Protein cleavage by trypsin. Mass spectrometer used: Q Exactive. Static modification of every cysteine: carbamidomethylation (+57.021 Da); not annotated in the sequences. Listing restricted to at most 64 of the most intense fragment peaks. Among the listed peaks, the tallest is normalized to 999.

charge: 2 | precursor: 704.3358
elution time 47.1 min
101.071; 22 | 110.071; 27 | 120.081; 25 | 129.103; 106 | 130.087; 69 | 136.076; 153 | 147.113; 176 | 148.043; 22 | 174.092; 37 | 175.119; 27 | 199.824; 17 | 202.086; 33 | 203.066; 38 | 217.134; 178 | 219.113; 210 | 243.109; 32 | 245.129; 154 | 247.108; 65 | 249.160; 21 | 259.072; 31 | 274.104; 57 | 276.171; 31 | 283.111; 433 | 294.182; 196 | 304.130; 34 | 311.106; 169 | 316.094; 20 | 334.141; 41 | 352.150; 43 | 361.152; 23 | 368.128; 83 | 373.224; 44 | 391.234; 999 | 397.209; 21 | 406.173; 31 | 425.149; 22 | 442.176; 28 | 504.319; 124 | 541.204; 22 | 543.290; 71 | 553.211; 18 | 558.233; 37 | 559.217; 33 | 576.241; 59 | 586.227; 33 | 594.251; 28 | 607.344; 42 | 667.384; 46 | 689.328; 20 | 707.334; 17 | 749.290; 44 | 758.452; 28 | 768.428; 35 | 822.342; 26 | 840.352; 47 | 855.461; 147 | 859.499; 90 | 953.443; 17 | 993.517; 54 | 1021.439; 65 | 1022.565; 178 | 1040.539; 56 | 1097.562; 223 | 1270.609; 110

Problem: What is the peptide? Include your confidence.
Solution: M[Oxidation]YGGQSTYIPFK
Probability correct: 99%
Close rivals: none in contention

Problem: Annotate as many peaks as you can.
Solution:
y3: 391.23
a2: 283.11
y10: 1097.56
y2: 294.18
internal PF-CO: 217.13
y1: 147.11
b2: 311.11
internal PF: 245.13
imm. Y: 136.08
y7: 855.46
y4: 504.32
y1-H2O: 129.10
b3: 368.13
y1-NH3: 130.09
b2-CH4SO: 247.11
b6-CH4SO: 576.24
y9: 1040.54
b8-CH4SO: 840.35
y5: 667.38
y3-H2O: 373.22
internal STY: 352.15
internal STY-H2O: 334.14
y6: 768.43
b3-CH4SO: 304.13
internal GGQ: 243.11
internal YGGQ: 406.17
y2-H2O: 276.17
imm. F: 120.08
b4-CH4SO: 361.15
imm. Q: 101.07
b4: 425.15
b5: 553.21
b9-CH4SO: 953.44

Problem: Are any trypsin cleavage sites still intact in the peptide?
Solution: No missed sites.

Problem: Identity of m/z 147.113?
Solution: For m/z 147.113, the assignment is y1: the last residue (K), charge 1+.

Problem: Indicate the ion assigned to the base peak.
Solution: m/z 391.234 is labelled y3, which refers to the last 3 residues (PFK), charge 1+.

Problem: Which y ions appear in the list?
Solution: y1, y2, y3, y4, y5, y6, y7, y9 and y10.